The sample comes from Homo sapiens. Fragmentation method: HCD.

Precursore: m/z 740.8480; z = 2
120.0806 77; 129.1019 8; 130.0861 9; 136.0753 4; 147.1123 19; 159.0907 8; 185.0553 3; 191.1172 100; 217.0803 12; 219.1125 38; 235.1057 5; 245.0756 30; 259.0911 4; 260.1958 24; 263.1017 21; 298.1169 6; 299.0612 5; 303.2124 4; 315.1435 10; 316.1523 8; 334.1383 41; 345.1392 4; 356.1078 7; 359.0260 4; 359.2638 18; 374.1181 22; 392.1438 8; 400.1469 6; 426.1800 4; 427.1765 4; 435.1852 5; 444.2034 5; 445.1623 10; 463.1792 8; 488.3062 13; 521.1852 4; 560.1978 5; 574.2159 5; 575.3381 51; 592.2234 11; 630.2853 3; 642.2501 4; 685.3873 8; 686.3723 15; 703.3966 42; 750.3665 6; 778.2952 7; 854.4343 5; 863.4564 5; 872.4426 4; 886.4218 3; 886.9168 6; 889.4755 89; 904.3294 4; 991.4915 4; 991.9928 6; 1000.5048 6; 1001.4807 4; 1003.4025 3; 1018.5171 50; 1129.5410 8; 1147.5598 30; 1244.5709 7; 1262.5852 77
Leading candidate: AFDEEWQSEVLK
Chance of being right: 0.99
Alternatives: nothing close
Molecular formula: C67H97N15O23
Calculated monoisotopic mass: 1479.6882 Da
Matched intensity: 89%
Protein match: Myeloid leukemia factor 1 (MLF1, P58340)
Location: 194-205
Taxon: Homo sapiens
Neutral mass: 1479.681 Da
Peak identities: Imm-F at 120.0806, y1-H2O at 129.1019, y1-NH3 at 130.0861, y1 at 147.1123, Imm-W at 159.0907, a2 at 191.1172, SE internal at 217.0803, b2 at 219.1125, FD-CO internal at 235.1057, DE internal at 245.0756, EE internal at 259.0911, y2 at 260.1958, FD internal at 263.1017, WQ internal at 315.1435, b3 at 334.1383, QSE internal at 345.1392, DEE-H2O internal at 356.1078, y3 at 359.2638, DEE internal at 374.1181, FDE internal at 392.1438, a4 at 435.1852, b4 at 463.1792, y4 at 488.3062, FDEE internal at 521.1852, DEEW internal at 560.1978, b5-H2O at 574.2159, y5 at 575.3381, b5 at 592.2234, y6-H2O at 685.3873, y6-NH3 at 686.3723, y6 at 703.3966, b6 at 778.2952, y7-NH3 at 872.4426, y7 at 889.4755, y8-H2O at 1000.5048, y8 at 1018.5171, y9-H2O at 1129.5410, y9 at 1147.5598, y10-H2O at 1244.5709, y10 at 1262.5852